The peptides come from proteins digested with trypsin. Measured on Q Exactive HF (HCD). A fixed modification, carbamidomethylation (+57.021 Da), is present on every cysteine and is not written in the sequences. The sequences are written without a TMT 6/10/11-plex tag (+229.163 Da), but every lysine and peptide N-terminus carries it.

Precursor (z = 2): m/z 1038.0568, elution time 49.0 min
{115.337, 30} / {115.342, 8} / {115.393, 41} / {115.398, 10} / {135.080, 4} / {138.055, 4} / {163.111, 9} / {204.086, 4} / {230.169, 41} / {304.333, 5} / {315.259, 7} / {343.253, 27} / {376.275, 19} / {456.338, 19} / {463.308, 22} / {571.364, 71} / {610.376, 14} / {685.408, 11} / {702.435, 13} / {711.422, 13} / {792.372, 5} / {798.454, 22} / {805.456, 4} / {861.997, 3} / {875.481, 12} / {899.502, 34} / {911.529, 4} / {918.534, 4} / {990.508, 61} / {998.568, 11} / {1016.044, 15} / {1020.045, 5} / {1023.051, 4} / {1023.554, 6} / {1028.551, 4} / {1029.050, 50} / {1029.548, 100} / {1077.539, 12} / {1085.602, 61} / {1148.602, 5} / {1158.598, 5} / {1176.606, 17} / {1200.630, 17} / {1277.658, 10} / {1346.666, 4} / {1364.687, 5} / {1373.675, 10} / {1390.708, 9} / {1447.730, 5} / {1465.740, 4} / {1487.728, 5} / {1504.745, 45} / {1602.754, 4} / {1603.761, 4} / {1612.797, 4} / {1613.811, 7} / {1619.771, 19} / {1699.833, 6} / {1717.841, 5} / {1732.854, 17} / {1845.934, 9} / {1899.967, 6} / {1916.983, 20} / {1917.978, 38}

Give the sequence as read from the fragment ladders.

Precursor (2+) at m/z 1038.0568: neutral mass 2074.099 Da.

y series, read from the C-terminus, beginning at water plus a proton (19.018):
y1 376.275: +357.257 = K(+229.16)
y2 463.308: +87.033 = S
y3 610.376: +147.068 = F
y4 711.422: +101.046 = T
y5 798.454: +87.032 = S
y6 899.502: +101.048 = T
y7 998.568: +99.066 = V
y8 1085.602: +87.034 = S
y9 1200.630: +115.028 = D
y10 1390.708: +190.078 = W(+3.99)
y11 1504.745: +114.037 = N
y12 1619.771: +115.026 = D
y13 1732.854: +113.083 = L/I
Delta mass, final y ion to intact peptide (MH+): 342.25 = L/I with the terminal +229.16

Stepping through the b ions from the N-terminus, beginning from a proton (1.007):
b1 343.253: +342.246 = L/I with the terminal +229.16
b2 456.338: +113.085 = L/I
b3 571.364: +115.026 = D
b4 685.408: +114.044 = N
b5 875.481: +190.073 = W(+3.99)
b6 990.508: +115.027 = D
b7 1077.539: +87.031 = S
b8 1176.606: +99.067 = V
b9 1277.658: +101.052 = T
b10 1364.687: +87.029 = S
b11 1465.740: +101.053 = T
b12 1612.797: +147.057 = F
b13 1699.833: +87.036 = S
Last b -> MH+ - H2O (whole peptide): 357.26 = K(+229.16)

This spectrum was matched to LLDNW[Trp->Kynurenin]DSVTSTFSK, which has a computed mass of 2074.099 Da. The masses do not tell L from I, so that choice is not read from the ladders.

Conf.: 90%
Ions assigned: 230.17 intact tag, 315.26 a1, 343.25 b1, 376.28 y1, 456.34 b2, 463.31 y2, 571.36 b3, 610.38 y3, 685.41 b4, 711.42 y4, 798.45 y5, 875.48 b5, 899.50 y6, 990.51 b6, 998.57 y7, 1029.05 precursor-H2O++, 1029.55 precursor-NH3++, 1077.54 b7, 1085.60 y8, 1158.60 b8-H2O, 1176.61 b8, 1200.63 y9, 1277.66 b9, 1346.67 b10-H2O, 1364.69 b10, 1373.68 y10-NH3, 1390.71 y10, 1447.73 b11-H2O, 1465.74 b11, 1487.73 y11-NH3, 1504.75 y11, 1602.75 y12-NH3, 1603.76 y12-NH3 isotope, 1612.80 b12, 1613.81 b12 isotope, 1619.77 y12, 1699.83 b13, 1732.85 y13